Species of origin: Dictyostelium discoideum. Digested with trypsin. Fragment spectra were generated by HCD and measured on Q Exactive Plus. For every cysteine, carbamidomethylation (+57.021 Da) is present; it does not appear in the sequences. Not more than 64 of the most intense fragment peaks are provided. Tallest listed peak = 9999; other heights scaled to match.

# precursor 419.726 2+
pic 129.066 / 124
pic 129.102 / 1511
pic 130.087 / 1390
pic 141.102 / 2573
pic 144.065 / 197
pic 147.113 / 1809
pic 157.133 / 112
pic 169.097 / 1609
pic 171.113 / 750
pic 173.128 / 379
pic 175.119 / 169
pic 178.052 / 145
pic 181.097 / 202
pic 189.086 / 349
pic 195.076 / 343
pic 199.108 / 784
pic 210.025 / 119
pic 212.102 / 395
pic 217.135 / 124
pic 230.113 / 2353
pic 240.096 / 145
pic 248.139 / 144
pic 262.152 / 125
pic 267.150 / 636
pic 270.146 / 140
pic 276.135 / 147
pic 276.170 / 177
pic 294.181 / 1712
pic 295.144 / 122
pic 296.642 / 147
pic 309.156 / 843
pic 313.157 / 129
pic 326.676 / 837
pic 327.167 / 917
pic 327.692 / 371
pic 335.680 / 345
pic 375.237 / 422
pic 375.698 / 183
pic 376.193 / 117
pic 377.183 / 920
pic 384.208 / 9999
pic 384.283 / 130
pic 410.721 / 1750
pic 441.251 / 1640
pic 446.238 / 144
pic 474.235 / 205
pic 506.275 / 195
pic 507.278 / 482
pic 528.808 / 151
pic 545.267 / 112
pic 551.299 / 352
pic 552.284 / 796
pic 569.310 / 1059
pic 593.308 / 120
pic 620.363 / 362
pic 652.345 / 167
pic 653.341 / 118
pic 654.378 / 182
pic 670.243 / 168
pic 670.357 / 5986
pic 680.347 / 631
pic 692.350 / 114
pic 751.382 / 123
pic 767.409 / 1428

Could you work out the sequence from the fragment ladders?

With m/z 419.726 and charge 2+, the precursor has a neutral mass of 837.437 Da.

Reading from the C-terminal end, the y series starts at water plus a proton (19.018):
y1 147.113: +128.095 = K
y2 294.181: +147.068 = F
y3 441.251: +147.070 = F
y4 569.310: +128.059 = Q
y5 670.357: +101.047 = T
y6 767.409: +97.052 = P
From the final y ion to the whole peptide (MH+): 71.04 = A

The b series is read from the N-terminus and starts from a proton (1.007):
b2 169.097: +168.090 = a gap that could be A + P
b3 270.146: +101.049 = T
b5 545.267: +275.121 = a gap that could be F + Q, or K + M(+15.99)
The last b ion falls 275.17 short of MH+ minus water, which corresponds to a gap that could be F + K

The matching peptide is APTQFFK; 837.438 Da is its calculated mass.

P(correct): 99%
Peak assignments: 129.10 (y1-18), 130.09 (y1-17), 141.10 (a2), 147.11 (y1), 169.10 (b2), 171.11 (PT-28 internal), 181.10 (PT-18 internal), 199.11 (PT internal), 212.10 (TQ-18 internal), 230.11 (TQ internal), 248.14 (QF-28 internal), 267.15 (FF-28 internal), 270.15 (b3), 276.14 (QF internal), 276.17 (y2-18), 294.18 (y2), 295.14 (FF internal), 326.68 (y5-18^2+), 327.17 (y5-17^2+), 335.68 (y5^2+), 375.70 (y6-17^2+), 377.18 (TQF internal), 384.21 (y6^2+), 410.72 (parent-18^2+), 441.25 (y3), 474.24 (PTQF internal), 545.27 (b5), 551.30 (y4-18), 552.28 (y4-17), 569.31 (y4), 652.35 (y5-18), 670.36 (y5), 767.41 (y6)